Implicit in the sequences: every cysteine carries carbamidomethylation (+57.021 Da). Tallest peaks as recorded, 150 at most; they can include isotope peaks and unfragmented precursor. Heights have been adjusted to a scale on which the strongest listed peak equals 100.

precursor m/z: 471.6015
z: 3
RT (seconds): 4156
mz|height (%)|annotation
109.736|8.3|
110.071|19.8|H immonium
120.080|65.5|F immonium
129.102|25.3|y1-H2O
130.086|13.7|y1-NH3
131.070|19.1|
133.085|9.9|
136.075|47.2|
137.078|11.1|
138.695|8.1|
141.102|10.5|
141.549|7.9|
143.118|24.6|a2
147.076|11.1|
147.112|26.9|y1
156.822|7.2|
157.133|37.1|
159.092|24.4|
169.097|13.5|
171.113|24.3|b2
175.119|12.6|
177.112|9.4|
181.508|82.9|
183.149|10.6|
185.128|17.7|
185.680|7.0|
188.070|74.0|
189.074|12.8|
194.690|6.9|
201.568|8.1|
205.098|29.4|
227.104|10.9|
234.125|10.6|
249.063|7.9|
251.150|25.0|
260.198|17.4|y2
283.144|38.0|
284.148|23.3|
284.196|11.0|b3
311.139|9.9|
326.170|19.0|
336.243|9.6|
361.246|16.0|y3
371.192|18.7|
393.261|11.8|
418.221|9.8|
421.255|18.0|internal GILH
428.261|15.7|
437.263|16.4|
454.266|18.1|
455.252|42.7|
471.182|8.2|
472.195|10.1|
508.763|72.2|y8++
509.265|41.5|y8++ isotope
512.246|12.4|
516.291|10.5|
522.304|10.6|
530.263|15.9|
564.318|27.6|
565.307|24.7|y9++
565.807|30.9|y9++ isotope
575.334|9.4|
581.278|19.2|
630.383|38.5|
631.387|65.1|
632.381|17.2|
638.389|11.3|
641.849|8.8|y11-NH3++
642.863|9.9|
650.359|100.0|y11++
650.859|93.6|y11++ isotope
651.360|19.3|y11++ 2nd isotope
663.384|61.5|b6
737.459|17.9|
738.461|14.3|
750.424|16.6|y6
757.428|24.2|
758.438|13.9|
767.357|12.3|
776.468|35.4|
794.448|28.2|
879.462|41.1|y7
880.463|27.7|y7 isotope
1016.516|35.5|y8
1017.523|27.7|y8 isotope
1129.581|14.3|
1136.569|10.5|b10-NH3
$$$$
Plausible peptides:
  IGILHENFQTLK	very high, 99%
Calculated mass: 1411.7823 Da
Error: +0.2 ppm
Share of listed intensity explained: 42%
Cleavages seen: 9 of 11
Protein match: Cytoplasmic dynein 1 light intermediate chain 1 (DYNC1LI1, Q9Y6G9)
Taxon: Homo sapiens
Observed mass: 1411.783 Da

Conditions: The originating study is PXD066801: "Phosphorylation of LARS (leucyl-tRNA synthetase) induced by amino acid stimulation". The specimen is from Homo sapiens. Experimental condition: strain: HEK293T; material: cells; genotype: overexpression of FLAG-tagged LARS; extract: anti-FLAG affinity purification, in-gel digest of LARS band. Digest: trypsin. Spectrometer: Orbitrap Eclipse.